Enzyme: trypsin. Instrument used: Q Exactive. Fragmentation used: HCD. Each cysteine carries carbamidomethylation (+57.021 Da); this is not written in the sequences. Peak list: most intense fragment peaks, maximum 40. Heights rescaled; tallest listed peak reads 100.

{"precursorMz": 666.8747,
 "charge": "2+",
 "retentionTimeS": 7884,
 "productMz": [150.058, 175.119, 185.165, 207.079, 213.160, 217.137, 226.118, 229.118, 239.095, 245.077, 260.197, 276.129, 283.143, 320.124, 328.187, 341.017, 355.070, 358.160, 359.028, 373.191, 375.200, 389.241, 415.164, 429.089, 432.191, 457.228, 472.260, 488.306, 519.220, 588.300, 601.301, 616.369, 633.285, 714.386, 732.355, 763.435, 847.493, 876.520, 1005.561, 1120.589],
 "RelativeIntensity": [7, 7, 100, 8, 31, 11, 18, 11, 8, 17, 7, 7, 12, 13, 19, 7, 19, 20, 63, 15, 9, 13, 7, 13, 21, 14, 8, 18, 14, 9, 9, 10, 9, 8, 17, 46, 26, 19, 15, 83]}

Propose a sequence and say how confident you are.
VIDEIFQVIEK
Probability correct: 0.98
Not ruled out: -

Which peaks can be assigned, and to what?
- 185.165: a(2)
- 213.160: b(2)
- 229.118: internal ID
- 245.077: internal DE
- 328.187: b(3)
- 358.160: internal IDE
- 375.200: internal FQV
- 389.241: y(3)
- 457.228: b(4)
- 488.306: y(4)
- 616.369: y(5)
- 763.435: y(6)
- 876.520: y(7)
- 1005.561: y(8)
- 1120.589: y(9)